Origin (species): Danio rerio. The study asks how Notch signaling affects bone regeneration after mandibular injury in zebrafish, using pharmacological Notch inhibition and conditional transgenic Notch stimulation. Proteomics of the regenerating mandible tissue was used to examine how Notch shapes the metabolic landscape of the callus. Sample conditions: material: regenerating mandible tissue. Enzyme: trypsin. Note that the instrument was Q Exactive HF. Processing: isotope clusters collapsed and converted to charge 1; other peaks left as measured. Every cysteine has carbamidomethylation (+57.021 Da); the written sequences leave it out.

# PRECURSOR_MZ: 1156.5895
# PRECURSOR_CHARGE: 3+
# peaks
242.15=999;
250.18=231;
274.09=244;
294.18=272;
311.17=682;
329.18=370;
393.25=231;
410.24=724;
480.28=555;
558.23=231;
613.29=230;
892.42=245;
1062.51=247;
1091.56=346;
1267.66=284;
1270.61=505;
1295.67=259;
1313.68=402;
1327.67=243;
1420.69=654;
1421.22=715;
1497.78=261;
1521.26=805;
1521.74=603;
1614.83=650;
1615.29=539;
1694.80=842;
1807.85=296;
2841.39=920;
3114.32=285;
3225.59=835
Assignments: 294.18 (y2 +FK) | 393.25 (y3 +V) | 480.28 (y4 +S) | 1313.68 (y11) | 1694.80 (y14 +HED) | 1420.69 (y24 2+) | 242.15 (b2 +IQ) | 329.18 (b3 +S) | 1295.67 (y11-H2O) | 311.17 (b3-H2O) | 410.24 (b4-H2O) | 1270.61 (b12-NH3)
ID: IQSVSLSTLQDDIFILHEDQYDSVLQSVFK (prob. 90%)
Modifications: none | Backbone bonds with an ion: 8 of 29 | Protein: Osteoclast-stimulating factor 1 (myo1eb, Q6PFT4) | Neutral mass: 3466.747 Da